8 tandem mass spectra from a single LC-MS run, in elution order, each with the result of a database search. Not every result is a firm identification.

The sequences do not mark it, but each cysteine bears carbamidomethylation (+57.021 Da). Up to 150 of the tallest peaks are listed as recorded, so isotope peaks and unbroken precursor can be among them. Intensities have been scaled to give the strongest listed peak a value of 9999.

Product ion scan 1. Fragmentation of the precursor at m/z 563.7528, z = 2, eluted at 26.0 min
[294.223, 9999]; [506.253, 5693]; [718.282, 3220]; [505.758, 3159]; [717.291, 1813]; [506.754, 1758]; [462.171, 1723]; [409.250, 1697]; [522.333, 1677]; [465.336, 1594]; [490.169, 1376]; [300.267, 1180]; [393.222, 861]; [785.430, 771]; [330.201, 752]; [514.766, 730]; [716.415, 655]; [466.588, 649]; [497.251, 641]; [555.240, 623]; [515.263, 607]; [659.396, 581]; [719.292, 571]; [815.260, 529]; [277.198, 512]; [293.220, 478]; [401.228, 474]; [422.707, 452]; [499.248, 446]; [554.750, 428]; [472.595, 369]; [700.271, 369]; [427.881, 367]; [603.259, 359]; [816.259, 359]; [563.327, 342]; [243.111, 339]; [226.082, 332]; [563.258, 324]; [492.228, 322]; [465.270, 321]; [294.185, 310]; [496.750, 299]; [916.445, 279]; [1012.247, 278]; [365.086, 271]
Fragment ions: 294.223 -> y2, 409.250 -> y3, 522.333 -> y4, 659.396 -> y5, 330.201 -> y5^2+, 716.415 -> y6, 277.198 -> y2-17, 785.430 -> y7-98, 393.222 -> y7-98^2+, 226.082 -> b2-18, 514.766 -> p-98^2+, 554.750 -> p-18^2+, 555.240 -> p-17^2+, 515.263 -> p-98^2+ isotope
Top candidate: QDS(ph)GHLDLR(+6)
Certainty: 0.99
Competing matches: none in contention
Modifications: phosphorylation on S3 and a heavy SILAC label on R9
Mass error: -0.1 ppm
Share of listed intensity explained: 40%
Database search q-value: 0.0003

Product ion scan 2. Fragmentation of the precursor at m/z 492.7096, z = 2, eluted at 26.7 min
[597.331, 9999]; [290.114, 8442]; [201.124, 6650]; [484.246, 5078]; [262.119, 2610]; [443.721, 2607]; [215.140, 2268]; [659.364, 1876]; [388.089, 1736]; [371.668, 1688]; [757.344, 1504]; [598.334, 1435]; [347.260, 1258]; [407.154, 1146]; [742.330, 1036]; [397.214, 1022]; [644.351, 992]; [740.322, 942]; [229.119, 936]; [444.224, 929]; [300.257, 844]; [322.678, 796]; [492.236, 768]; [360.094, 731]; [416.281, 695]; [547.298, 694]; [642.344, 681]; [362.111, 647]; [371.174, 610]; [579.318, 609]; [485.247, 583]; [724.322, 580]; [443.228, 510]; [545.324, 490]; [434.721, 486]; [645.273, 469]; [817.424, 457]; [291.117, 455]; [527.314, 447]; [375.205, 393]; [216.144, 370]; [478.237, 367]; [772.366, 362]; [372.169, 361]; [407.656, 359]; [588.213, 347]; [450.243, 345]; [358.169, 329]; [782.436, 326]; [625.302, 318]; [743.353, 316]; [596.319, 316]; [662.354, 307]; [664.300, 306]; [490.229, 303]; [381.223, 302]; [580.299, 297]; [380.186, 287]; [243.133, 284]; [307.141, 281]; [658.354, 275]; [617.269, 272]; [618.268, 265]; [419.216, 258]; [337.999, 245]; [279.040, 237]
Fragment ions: 397.214 -> y3, 484.246 -> y4, 597.331 -> y5, 817.424 -> y7, 388.089 -> b3, 588.213 -> b5, 380.186 -> y3-17, 579.318 -> y5-18, 580.299 -> y5-17, 743.353 -> y6-17, 290.114 -> b3-98, 490.229 -> b5-98, 360.094 -> a3, 443.721 -> p-98^2+, 201.124 -> int(LS), 291.117 -> b3-98 isotope, 444.224 -> p-98^2+ isotope, 485.247 -> y4 isotope, 598.334 -> y5 isotope
Top candidate: S(ph)GYLSSER(+6)
Certainty: 0.95
Competing matches: none in contention
Modifications: phosphorylation on S1 and a heavy SILAC label on R8
Mass error: -1.0 ppm
Share of listed intensity explained: 57%
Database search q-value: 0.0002

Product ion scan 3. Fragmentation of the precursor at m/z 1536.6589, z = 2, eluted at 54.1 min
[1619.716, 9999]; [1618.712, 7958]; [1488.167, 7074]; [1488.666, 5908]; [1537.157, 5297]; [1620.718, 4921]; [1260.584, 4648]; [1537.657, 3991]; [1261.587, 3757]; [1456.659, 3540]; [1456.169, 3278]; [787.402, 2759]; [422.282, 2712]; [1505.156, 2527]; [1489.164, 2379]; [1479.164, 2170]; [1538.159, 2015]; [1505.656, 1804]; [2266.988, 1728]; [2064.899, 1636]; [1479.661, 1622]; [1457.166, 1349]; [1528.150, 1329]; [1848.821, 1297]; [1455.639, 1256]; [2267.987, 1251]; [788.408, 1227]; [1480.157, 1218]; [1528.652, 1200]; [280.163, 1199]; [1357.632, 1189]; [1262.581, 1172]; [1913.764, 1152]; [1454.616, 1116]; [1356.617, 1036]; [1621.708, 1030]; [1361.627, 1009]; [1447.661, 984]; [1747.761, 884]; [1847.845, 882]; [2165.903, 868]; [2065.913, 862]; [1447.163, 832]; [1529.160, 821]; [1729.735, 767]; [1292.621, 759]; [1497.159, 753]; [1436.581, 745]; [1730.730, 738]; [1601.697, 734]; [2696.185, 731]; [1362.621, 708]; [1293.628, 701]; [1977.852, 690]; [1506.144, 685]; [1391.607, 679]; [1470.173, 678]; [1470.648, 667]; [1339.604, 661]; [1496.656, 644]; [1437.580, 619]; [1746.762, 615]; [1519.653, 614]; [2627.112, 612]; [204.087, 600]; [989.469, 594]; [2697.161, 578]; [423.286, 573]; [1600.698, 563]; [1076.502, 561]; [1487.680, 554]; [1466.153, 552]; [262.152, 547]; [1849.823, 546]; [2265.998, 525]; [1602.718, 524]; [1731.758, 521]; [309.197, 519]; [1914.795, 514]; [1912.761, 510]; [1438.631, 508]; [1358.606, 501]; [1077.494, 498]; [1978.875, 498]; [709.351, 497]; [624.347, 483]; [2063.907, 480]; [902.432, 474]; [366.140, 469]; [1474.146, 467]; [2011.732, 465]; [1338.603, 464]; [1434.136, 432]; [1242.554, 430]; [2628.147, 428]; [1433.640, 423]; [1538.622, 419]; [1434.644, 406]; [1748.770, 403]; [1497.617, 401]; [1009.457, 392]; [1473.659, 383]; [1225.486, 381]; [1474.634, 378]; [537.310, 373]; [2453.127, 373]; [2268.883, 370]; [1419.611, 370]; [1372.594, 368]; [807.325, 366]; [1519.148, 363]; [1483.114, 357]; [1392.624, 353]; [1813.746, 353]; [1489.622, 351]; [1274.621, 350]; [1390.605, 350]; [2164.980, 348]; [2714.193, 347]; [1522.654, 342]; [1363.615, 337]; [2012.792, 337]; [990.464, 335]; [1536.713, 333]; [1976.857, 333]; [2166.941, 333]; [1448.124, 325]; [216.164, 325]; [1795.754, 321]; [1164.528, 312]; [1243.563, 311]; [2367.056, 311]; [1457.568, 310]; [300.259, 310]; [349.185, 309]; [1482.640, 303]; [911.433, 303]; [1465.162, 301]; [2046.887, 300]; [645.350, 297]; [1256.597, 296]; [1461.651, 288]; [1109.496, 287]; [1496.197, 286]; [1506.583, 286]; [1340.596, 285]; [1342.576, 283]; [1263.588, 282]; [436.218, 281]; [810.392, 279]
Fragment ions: 309.197 -> y2, 422.282 -> y3, 537.310 -> y4, 624.347 -> y5, 787.402 -> y6, 902.432 -> y7, 989.469 -> y8, 1076.502 -> y9, 1260.584 -> y11, 1361.627 -> y12, 1618.712 -> y14, 1746.762 -> y15, 1847.845 -> y16, 1976.857 -> y17, 2063.907 -> y18, 2164.980 -> y19, 2265.998 -> y20, 280.163 -> b2, 807.325 -> b7, 1225.486 -> b11, 1454.616 -> b13, 1242.554 -> y11-18, 1600.698 -> y14-18, 1601.697 -> y14-17, 1729.735 -> y15-17, 2046.887 -> y18-17, 216.164 -> b2-64, 262.152 -> b2-18, 349.185 -> b3-98, 436.218 -> b4-98, 709.351 -> b7-98, 810.392 -> b8-98, 911.433 -> b9-98, 1356.617 -> b13-98, 1390.605 -> b13-64, 1436.581 -> b13-18, 2268.883 -> b21-17, 1487.680 -> p-98^2+, 1528.150 -> p-17^2+, 423.286 -> y3 isotope, 788.408 -> y6 isotope, 1243.563 -> y11-18 isotope, 1261.587 -> y11 isotope, 1262.581 -> y11 2nd isotope, 1263.588 -> y11 3rd isotope, 1357.632 -> b13-98 isotope, 1362.621 -> y12 isotope, 1363.615 -> y12 2nd isotope, 1437.580 -> b13-18 isotope, 1528.652 -> p-17^2+ isotope, 1529.160 -> p-17^2+ 2nd isotope, 1619.716 -> y14 isotope, 1620.718 -> y14 2nd isotope, 1730.730 -> y15-17 isotope, 1747.761 -> y15 isotope, 1748.770 -> y15 2nd isotope, 1977.852 -> y17 isotope
Top candidate: M(ox)K(+4)S(ph)SSSVTTSETQPCTPSSSDYSDLQR(+6)
Certainty: 0.30
Competing matches: M(ox)K(+4)SSS(ph)SVTTSETQPCTPSSSDYSDLQR(+6) - 0.25; M(ox)K(+4)SS(ph)SSVTTSETQPCTPSSSDYSDLQR(+6) - 0.25; M(ox)K(+4)SSSS(ph)VTTSETQPCTPSSSDYSDLQR(+6) - 0.15
Positional isomers that this scan does not fully resolve.

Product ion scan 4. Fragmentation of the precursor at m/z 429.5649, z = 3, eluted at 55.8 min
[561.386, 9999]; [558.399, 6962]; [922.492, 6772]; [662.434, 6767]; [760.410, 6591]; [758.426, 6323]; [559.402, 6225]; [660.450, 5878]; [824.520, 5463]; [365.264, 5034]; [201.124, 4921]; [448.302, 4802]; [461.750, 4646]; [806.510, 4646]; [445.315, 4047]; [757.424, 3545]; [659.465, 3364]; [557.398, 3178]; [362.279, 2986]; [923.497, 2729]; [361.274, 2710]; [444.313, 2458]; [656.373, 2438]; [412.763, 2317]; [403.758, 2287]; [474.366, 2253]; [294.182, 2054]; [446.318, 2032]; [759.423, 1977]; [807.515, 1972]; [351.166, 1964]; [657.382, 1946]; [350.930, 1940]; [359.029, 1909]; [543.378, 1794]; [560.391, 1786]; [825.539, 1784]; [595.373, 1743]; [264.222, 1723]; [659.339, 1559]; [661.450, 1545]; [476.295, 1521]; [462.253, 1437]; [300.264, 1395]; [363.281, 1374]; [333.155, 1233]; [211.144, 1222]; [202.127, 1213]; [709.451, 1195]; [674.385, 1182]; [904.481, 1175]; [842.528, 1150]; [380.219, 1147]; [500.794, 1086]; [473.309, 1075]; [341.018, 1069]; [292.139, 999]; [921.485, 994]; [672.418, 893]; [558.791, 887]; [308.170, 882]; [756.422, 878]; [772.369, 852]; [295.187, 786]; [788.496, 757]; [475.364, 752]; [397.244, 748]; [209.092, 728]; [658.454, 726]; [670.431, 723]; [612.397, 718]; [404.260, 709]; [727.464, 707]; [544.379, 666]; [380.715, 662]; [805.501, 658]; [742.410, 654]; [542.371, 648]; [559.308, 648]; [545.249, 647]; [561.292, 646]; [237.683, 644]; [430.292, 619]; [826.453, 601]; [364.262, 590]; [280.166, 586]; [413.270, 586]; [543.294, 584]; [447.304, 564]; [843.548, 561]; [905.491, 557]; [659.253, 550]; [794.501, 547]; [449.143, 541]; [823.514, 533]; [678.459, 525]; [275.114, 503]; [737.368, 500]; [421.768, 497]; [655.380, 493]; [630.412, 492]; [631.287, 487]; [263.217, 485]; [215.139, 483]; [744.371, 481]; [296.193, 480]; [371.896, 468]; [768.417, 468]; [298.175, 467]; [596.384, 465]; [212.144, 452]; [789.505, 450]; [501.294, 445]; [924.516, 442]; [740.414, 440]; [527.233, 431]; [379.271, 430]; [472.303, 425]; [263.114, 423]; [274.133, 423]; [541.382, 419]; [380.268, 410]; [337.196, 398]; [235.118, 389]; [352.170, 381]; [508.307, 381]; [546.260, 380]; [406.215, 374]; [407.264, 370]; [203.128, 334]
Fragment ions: 264.222 -> y2, 237.683 -> y4^2+, 561.386 -> y5, 922.492 -> y8, 461.750 -> y8^2+, 558.791 -> y10^2+, 543.378 -> y5-18, 630.412 -> y6-98, 727.464 -> y7-98, 824.520 -> y8-98, 904.481 -> y8-18, 412.763 -> y8-98^2+, 280.166 -> int(SPL-18), 292.139 -> int(GHP), 298.175 -> int(SPL), 308.170 -> int(LGH), 449.143 -> int(PPS(ph)S), 462.253 -> y8^2+ isotope, 544.379 -> y5-18 isotope, 905.491 -> y8-18 isotope, 923.497 -> y8 isotope
Top candidate: GLGHPPS(ph)SPLLK(+4)
Certainty: 0.70
Competing matches: GLGHPPSS(ph)PLLK(+4) - 0.25
Positional isomers that this scan does not fully resolve.

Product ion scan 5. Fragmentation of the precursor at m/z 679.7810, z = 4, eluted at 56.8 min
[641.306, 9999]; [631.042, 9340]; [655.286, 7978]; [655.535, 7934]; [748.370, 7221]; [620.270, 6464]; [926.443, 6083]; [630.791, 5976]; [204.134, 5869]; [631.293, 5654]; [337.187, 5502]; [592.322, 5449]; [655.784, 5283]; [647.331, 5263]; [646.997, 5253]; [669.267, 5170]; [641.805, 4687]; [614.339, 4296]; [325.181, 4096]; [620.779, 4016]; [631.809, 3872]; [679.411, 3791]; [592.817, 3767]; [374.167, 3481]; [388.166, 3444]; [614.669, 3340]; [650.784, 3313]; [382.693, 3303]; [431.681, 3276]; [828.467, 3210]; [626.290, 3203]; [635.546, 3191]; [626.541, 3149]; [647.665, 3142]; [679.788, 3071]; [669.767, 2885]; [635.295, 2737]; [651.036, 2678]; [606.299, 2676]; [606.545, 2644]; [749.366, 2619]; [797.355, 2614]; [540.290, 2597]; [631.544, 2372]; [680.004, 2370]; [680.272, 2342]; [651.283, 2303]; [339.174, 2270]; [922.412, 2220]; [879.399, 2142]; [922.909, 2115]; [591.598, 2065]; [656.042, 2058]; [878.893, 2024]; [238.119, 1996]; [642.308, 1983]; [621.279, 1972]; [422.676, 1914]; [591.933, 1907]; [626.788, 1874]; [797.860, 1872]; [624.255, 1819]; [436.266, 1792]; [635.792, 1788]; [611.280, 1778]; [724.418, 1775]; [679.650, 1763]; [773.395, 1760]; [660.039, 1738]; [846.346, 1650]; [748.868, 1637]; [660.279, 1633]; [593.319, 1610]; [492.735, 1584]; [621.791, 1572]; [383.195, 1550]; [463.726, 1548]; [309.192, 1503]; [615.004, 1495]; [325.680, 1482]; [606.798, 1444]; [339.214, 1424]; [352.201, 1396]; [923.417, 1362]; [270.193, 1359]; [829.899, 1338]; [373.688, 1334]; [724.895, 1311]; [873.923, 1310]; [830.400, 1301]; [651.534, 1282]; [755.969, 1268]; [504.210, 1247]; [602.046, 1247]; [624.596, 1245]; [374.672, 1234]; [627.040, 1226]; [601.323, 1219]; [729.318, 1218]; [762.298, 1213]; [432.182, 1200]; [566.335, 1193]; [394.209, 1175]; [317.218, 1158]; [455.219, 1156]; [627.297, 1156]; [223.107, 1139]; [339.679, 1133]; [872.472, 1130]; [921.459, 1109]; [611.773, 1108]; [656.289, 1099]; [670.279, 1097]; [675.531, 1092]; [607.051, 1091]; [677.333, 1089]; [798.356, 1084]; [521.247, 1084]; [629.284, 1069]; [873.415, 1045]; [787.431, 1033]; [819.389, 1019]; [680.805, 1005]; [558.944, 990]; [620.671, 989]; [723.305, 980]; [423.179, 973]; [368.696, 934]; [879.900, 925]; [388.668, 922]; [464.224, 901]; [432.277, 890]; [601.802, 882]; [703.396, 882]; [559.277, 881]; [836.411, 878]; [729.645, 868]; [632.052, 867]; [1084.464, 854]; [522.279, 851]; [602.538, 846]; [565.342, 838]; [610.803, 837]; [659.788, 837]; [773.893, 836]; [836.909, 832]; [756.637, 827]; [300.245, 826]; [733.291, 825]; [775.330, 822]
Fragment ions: 204.134 -> y2, 317.218 -> y3, 748.370 -> y7, 641.306 -> y11^2+, 846.346 -> y15^2+, 270.193 -> b2, 775.330 -> b7, 388.166 -> b7^2+, 431.681 -> b8^2+, 592.322 -> y11-98^2+, 797.355 -> y15-98^2+, 878.893 -> y16-98^2+, 922.412 -> y17-98^2+, 339.214 -> b3-98, 540.290 -> b6-98, 339.174 -> b7-98^2+, 382.693 -> b8-98^2+, 422.676 -> b8-18^2+, 504.210 -> b9-18^2+, 492.735 -> b10-98^2+, 521.247 -> b11-98^2+, 669.267 -> b13-98^2+, 655.286 -> p-98^4+, 675.531 -> p-17^4+, 631.293 -> int(PRLS(ph)P), 339.679 -> b7-98^2+ isotope, 383.195 -> b8-98^2+ isotope, 388.668 -> b7^2+ isotope, 423.179 -> b8-18^2+ isotope, 432.182 -> b8^2+ isotope, 641.805 -> y11^2+ isotope, 642.308 -> y11^2+ 2nd isotope, 655.535 -> p-98^4+ isotope, 655.784 -> p-98^4+ 2nd isotope, 669.767 -> b13-98^2+ isotope, 797.860 -> y15-98^2+ isotope, 798.356 -> y15-98^2+ 2nd isotope, 879.399 -> y16-98^2+ isotope, 879.900 -> y16-98^2+ 2nd isotope, 922.909 -> y17-98^2+ isotope, 923.417 -> y17-98^2+ 2nd isotope
Top candidate: RLS(ph)GGSHSYGGES(ph)PRLS(ph)PCSSIGK
Certainty: 0.70
Competing matches: RLSGGS(ph)HSYGGES(ph)PRLS(ph)PCSSIGK - 0.20
Positional isomers that this scan does not fully resolve.

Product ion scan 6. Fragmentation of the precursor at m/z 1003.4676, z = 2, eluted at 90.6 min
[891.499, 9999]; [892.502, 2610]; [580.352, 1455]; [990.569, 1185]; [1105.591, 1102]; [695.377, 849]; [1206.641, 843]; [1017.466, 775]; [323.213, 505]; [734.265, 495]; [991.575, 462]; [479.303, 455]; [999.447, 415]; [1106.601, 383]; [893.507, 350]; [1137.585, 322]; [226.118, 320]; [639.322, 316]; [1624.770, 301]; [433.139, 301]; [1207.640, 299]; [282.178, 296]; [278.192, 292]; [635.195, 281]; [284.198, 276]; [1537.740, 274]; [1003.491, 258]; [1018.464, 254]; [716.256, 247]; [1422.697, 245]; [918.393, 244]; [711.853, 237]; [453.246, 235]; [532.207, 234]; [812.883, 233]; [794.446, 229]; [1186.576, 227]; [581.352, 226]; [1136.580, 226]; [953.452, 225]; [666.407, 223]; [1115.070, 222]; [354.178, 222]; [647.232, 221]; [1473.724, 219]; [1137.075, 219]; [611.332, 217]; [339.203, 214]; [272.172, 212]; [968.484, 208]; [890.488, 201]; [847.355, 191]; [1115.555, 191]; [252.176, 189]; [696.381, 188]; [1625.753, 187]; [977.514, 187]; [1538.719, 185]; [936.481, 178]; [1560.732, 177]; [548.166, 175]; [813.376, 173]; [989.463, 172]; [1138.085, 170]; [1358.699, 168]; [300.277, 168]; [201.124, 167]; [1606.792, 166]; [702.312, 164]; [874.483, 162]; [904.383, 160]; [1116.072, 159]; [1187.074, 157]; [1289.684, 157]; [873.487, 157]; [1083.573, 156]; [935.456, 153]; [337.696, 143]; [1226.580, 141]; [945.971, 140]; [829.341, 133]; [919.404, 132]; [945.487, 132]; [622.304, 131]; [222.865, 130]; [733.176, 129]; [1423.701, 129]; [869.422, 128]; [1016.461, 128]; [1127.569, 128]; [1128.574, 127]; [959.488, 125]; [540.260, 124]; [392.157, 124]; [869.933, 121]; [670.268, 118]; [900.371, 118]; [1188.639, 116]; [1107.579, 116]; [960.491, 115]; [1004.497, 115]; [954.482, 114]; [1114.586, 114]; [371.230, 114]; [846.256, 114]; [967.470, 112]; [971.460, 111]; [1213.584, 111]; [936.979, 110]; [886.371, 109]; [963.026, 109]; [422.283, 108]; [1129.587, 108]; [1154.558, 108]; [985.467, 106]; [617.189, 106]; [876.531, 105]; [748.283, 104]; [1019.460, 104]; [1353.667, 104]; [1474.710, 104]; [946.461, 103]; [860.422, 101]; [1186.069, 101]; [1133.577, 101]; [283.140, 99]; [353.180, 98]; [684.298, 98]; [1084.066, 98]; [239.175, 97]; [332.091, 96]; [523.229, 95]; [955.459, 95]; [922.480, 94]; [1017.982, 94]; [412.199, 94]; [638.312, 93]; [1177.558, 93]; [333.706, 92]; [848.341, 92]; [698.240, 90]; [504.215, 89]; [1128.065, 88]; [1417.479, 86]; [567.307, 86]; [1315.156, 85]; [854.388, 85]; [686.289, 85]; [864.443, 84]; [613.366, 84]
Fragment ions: 252.176 -> y2, 323.213 -> y3, 422.283 -> y4, 479.303 -> y5, 580.352 -> y6, 695.377 -> y7, 794.446 -> y8, 891.499 -> y9, 990.569 -> y10, 1105.591 -> y11, 1206.641 -> y12, 1353.667 -> y13, 284.198 -> b3, 371.230 -> b4, 873.487 -> y9-18, 1188.639 -> y12-18, 1289.684 -> y13-64, 1422.697 -> y14-98, 711.853 -> y14-98^2+, 1537.740 -> y15-98, 1624.770 -> y16-98, 812.883 -> y16-98^2+, 869.422 -> y17-98^2+, 702.312 -> b7-98, 918.393 -> b9-98, 1017.466 -> b10-98, 1213.584 -> b12-98, 954.482 -> p-98^2+, 201.124 -> int(LS), 581.352 -> y6 isotope, 696.381 -> y7 isotope, 892.502 -> y9 isotope, 893.507 -> y9 2nd isotope, 919.404 -> b9-98 isotope, 991.575 -> y10 isotope, 1018.464 -> b10-98 isotope, 1019.460 -> b10-98 2nd isotope, 1106.601 -> y11 isotope, 1207.640 -> y12 isotope, 1423.701 -> y14-98 isotope
Top candidate: GLLSDS(ph)M(ox)TDVPVDTGVAAR(+6)
Certainty: 0.98
Competing matches: none in contention
Modifications: phosphorylation on S6, oxidation on M7 and a heavy SILAC label on R19
Mass error: +1.8 ppm
Share of listed intensity explained: 60%
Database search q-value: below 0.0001

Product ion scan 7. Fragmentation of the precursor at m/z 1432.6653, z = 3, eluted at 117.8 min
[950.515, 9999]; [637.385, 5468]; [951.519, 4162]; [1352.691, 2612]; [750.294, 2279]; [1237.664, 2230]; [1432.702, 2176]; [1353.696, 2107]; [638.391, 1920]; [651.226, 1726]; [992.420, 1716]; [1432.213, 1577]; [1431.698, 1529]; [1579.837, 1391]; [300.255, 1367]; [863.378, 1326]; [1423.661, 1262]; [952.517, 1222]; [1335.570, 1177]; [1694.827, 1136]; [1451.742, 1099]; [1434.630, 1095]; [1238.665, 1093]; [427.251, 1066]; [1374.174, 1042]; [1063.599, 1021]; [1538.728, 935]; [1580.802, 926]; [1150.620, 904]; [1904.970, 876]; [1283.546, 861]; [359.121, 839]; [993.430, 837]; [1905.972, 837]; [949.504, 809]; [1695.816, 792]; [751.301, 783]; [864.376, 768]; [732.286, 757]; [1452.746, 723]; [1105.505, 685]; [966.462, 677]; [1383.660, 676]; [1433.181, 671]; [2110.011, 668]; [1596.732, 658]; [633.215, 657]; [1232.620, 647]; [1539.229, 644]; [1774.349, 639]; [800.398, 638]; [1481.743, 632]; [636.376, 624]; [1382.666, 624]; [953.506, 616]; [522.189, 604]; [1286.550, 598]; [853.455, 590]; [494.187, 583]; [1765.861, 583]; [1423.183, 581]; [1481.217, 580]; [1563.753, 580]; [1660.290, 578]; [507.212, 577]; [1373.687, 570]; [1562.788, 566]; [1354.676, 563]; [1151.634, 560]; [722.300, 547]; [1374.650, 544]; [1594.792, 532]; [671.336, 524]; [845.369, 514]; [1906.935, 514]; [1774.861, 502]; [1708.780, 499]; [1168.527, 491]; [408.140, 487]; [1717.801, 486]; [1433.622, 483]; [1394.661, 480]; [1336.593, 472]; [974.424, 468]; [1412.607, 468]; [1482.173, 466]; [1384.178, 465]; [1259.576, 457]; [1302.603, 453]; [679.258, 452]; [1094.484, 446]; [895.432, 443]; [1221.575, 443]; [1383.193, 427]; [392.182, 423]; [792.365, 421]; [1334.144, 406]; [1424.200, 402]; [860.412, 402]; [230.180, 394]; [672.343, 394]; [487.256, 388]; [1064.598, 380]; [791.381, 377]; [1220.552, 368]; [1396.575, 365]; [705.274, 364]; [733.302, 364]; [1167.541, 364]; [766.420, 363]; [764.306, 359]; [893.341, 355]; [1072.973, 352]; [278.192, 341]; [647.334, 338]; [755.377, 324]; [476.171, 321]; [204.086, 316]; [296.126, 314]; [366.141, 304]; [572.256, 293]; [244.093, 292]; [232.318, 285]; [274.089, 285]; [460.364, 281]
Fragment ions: 427.251 -> y3, 637.385 -> y5, 853.455 -> y7, 950.515 -> y8, 1063.599 -> y9, 1150.620 -> y10, 1237.664 -> y11, 1352.691 -> y12, 1904.970 -> y17, 1481.217 -> y27^2+, 1538.728 -> y28^2+, 244.093 -> b3, 359.121 -> b4, 522.189 -> b5, 651.226 -> b6, 750.294 -> b7, 863.378 -> b8, 992.420 -> b9, 1105.505 -> b10, 1335.570 -> b12, 1434.630 -> b13, 1562.788 -> y14-17, 1374.650 -> y25-17^2+, 1708.780 -> y31-17^2+, 633.215 -> b6-18, 732.286 -> b7-18, 845.369 -> b8-18, 1423.661 -> b27-98^2+, 494.187 -> a5, 722.300 -> a7, 230.180 -> int(PK(+4)), 392.182 -> int(YEV), 408.140 -> int(DYE), 487.256 -> int(EPIF), 507.212 -> int(DYEV), 647.334 -> int(PK(+4)ENSS), 671.336 -> int(PSEPIF), 638.391 -> y5 isotope, 672.343 -> int(PSEPIF) isotope, 751.301 -> b7 isotope, 864.376 -> b8 isotope, 951.519 -> y8 isotope, 952.517 -> y8 2nd isotope, 993.430 -> b9 isotope, 1064.598 -> y9 isotope, 1238.665 -> y11 isotope, 1353.696 -> y12 isotope, 1539.229 -> y28^2+ isotope, 1905.972 -> y17 isotope
Top candidate: AGDDYEVLELDDVPK(+4)ENSSGSS(ph)PLDQVDSSLPSEPIFEK(+4)
Certainty: 0.55
Competing matches: AGDDYEVLELDDVPK(+4)ENS(ph)SGSSPLDQVDSSLPSEPIFEK(+4) - 0.15; AGDDYEVLELDDVPK(+4)ENSS(ph)GSSPLDQVDSSLPSEPIFEK(+4) - 0.15; AGDDYEVLELDDVPK(+4)ENSSGS(ph)SPLDQVDSSLPSEPIFEK(+4) - 0.15
Positional isomers that this scan does not fully resolve.

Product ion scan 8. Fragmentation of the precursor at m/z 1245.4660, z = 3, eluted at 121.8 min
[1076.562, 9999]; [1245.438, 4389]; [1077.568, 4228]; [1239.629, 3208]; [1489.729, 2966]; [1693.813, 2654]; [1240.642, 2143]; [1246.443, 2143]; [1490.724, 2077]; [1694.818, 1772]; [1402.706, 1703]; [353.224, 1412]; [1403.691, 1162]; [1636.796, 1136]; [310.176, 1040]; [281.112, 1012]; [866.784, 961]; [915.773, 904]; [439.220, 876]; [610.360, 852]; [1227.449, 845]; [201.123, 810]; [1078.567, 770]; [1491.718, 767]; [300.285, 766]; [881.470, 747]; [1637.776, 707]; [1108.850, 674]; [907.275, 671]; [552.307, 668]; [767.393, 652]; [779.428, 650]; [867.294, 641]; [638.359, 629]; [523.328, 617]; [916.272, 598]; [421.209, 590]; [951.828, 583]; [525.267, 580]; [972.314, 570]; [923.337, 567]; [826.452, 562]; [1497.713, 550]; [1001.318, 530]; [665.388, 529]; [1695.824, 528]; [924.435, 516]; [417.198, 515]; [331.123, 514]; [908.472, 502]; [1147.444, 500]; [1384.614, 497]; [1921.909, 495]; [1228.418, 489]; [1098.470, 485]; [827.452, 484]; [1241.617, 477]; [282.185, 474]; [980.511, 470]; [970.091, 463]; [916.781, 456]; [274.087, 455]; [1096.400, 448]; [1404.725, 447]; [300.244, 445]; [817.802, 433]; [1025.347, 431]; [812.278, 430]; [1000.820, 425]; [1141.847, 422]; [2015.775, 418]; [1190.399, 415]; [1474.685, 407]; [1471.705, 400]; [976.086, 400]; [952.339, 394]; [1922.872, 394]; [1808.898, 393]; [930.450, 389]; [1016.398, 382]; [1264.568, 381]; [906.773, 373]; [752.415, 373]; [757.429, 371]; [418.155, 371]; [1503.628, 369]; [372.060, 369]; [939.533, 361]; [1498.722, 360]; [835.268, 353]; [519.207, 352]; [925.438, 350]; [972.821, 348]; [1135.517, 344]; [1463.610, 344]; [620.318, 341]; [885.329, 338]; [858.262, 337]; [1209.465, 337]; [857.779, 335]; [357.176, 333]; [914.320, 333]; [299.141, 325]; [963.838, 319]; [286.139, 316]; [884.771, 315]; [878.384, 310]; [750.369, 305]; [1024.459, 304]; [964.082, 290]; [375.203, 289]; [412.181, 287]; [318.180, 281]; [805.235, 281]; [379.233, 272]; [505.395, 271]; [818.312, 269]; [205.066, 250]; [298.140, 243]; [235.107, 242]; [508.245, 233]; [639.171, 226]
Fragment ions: 310.176 -> y2, 439.220 -> y3, 552.307 -> y4, 665.388 -> y5, 779.428 -> y6, 908.472 -> y7, 1076.562 -> y9, 1239.629 -> y10, 620.318 -> y10^2+, 1402.706 -> y11, 1489.729 -> y12, 1636.796 -> y13, 1693.813 -> y14, 1921.909 -> y16, 205.066 -> b2, 372.060 -> b3, 421.209 -> y3-18, 1471.705 -> y12-18, 1503.628 -> y25-98^2+, 274.087 -> b3-98, 858.262 -> b15-98^2+, 915.773 -> b16-98^2+, 972.314 -> b17-98^2+, 1000.820 -> b18-98^2+, 235.107 -> int(FS), 286.139 -> int(DLG), 298.140 -> int(PAE), 318.180 -> int(LGF), 331.123 -> int(SQD), 357.176 -> int(QDL), 412.181 -> int(PAEN), 525.267 -> int(PAENL), 916.272 -> b16-98^2+ isotope, 916.781 -> b16-98^2+ 2nd isotope, 972.821 -> b17-98^2+ isotope, 1001.318 -> b18-98^2+ isotope, 1077.568 -> y9 isotope, 1078.567 -> y9 2nd isotope, 1240.642 -> y10 isotope, 1490.724 -> y12 isotope, 1491.718 -> y12 2nd isotope, 1694.818 -> y14 isotope, 1695.824 -> y14 2nd isotope
Top candidate: M(ox)GS(ph)GDSS(ph)RSCETS(ph)SQDLGFSYYPAENLIEYK
Certainty: 0.10
Competing matches: M(ox)GS(ph)GDS(ph)SRSCETS(ph)SQDLGFSYYPAENLIEYK - 0.10; M(ox)GS(ph)GDSS(ph)RS(ph)CETSSQDLGFSYYPAENLIEYK - 0.10; M(ox)GS(ph)GDS(ph)SRS(ph)CETSSQDLGFSYYPAENLIEYK - 0.10; anything else - 0.60
Positional isomers that this scan does not fully resolve.

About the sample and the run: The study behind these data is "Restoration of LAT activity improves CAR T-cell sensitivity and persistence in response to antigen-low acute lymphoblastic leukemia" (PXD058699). The specimen is from Homo sapiens. Conditions of this sample: strain: Jurkat (CD22BBz CAR clone) co-incubated with NALM6; material: cells; time: 15 min co-incubation; extract: phosphopeptides (TiO2 and Fe-NTA enrichment); fraction: high pH fraction 5. Digestion was done with trypsin. How were the spectra acquired? On Q Exactive HF-X, using HCD.